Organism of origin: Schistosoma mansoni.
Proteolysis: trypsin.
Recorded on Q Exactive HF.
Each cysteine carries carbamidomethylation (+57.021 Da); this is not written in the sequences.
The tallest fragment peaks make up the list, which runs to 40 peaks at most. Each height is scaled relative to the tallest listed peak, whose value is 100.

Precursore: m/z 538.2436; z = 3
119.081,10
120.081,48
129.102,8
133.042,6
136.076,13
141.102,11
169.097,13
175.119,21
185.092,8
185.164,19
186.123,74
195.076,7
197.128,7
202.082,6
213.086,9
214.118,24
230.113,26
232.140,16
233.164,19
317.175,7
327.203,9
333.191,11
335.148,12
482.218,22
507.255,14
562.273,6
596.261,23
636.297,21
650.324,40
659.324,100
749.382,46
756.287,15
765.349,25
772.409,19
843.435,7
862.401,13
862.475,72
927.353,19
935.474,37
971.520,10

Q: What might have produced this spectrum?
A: TQITELGNCNFCR
Certainty: 99%

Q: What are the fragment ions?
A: 120.081 = imm. F, 230.113 = b2, 596.261 = y4, 482.218 = y3, 175.119 = y1, 927.353 = y7, 756.287 = y5, 335.148 = y2, 213.086 = b2-NH3, 133.042 = imm. C(cam)
Likely co-fragmented peptide: NVIIESSWK/2 at m/z 538.29, with 214.118 = b2, 327.203 = b3, 333.191 = y2, 507.255 = y4, 636.297 = y5, 749.382 = y6